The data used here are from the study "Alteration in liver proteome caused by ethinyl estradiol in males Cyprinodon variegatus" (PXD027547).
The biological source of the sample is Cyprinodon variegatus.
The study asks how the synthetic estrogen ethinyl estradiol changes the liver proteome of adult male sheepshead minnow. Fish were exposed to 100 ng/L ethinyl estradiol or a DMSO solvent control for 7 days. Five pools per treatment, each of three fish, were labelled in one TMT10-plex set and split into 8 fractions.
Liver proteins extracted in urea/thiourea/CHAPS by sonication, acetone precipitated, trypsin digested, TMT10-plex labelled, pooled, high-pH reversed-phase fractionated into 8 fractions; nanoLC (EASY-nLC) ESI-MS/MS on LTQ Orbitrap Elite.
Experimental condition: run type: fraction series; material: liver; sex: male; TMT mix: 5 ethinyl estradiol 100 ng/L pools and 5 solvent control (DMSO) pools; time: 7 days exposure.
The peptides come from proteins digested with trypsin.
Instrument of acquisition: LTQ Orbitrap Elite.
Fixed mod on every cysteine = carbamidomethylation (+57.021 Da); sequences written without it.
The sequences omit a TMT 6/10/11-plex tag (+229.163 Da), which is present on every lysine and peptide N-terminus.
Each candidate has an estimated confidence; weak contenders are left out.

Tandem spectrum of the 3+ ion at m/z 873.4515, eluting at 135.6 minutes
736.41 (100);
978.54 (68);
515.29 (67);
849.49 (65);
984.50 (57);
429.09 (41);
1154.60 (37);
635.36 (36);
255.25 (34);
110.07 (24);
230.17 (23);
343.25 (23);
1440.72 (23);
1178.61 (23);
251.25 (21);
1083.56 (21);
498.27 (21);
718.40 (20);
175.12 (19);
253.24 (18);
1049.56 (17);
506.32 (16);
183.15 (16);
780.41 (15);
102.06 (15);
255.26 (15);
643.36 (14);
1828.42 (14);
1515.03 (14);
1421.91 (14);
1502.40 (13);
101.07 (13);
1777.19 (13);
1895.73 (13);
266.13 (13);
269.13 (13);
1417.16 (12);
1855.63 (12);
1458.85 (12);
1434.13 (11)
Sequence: LYETLEAETGQAVGFHQPGSVR
Probability: 99%
PTMs: only the fixed ones; Calculated mass: 2617.3339 Da; Error: -0.5 ppm; Intensity explained: 72%; Precursor neutral mass: 2617.333 Da
Annotated peaks:
ion	m/z
b(4)	736.41
b(6)	978.54
y(5)	515.29
b(5)	849.49
y(9)	984.50
y(11)	1154.60
b(3)	635.36
H immonium	110.07
whole tag	230.17
b(1)	343.25
y(14)	1440.72
b(8)	1178.61
y(10)	1083.56
y(5)-NH3	498.27
b(4)-H2O	718.40
y(1)	175.12
b(7)	1049.56
b(2)	506.32
y(7)	780.41
E immonium	102.06
y(6)	643.36
Q immonium	101.07
internal HQ	266.13